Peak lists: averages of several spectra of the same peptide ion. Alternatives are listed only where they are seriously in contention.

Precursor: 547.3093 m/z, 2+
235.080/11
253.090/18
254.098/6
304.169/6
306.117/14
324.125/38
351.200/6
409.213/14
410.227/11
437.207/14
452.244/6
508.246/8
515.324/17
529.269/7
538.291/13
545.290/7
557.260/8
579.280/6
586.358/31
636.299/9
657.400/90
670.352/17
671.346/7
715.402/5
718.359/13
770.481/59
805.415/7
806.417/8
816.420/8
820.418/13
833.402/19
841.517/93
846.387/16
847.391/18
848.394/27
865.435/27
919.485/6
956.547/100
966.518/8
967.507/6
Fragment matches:
y5	515.324
y6	586.358
y7	657.400
y8	770.481
y9	841.517
y10	956.547
b2	253.090
b3	324.125
b4	437.207
b5	508.246
b6	579.280
b7	636.299
b9	820.418
b10	919.485
b2-H2O	235.080
b3-H2O	306.117
a4	409.213
precursor-H2O 2+	538.291
b2 13C	254.098
Ranked matches:
1. HDAIAAGIAVR, high, 99%
Modifications: none; Formula: C47H80N16O14; Monoisotopic mass: 1092.6040 Da; Matched intensity: 70%; Cleavages seen: 9 of 10; Order not shown by the fragments: I8-A9

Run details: Species: Zea mays. How were the ions fragmented? By CID.